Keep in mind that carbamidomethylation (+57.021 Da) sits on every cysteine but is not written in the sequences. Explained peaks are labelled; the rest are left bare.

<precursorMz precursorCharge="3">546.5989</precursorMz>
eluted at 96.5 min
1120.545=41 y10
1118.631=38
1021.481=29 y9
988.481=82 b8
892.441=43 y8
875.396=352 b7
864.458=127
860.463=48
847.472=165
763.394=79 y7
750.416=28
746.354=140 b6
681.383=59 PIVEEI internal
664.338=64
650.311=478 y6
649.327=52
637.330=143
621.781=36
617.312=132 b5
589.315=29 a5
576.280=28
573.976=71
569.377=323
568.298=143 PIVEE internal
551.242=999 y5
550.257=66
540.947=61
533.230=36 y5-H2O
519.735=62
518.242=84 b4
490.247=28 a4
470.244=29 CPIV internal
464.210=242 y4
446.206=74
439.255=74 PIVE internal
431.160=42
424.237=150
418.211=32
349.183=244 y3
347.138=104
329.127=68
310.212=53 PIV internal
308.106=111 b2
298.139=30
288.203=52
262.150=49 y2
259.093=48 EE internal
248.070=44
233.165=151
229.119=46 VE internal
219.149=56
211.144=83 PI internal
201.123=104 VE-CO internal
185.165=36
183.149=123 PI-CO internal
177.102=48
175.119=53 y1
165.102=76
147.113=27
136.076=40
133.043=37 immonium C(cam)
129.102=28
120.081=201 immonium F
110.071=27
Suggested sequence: FCPIVEEIVSN(+0.98)SSR [very strong, 99%]
Elemental formula: C70H112N18O25S; Calculated mass: 1636.7767 Da; Precursor mass error: -1.1 ppm; Share of listed intensity explained: 64%; Bonds covered: 11 of 13; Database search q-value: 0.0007; Protein: Condensin complex subunit 1 (YCS4, Q06156); Taxon: Saccharomyces cerevisiae; Residues whose order the peaks leave open: F1-C2, P3-I4

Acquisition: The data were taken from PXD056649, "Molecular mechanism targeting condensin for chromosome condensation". Source organism: Saccharomyces cerevisiae. Conditions of this sample: material: recombinant full-length Sgo1 with condensin holo-complex; treatment: BS3 crosslinking; extract: gel band, GluC then trypsin digest. Digest: trypsin. Measured on Orbitrap Fusion Lumos.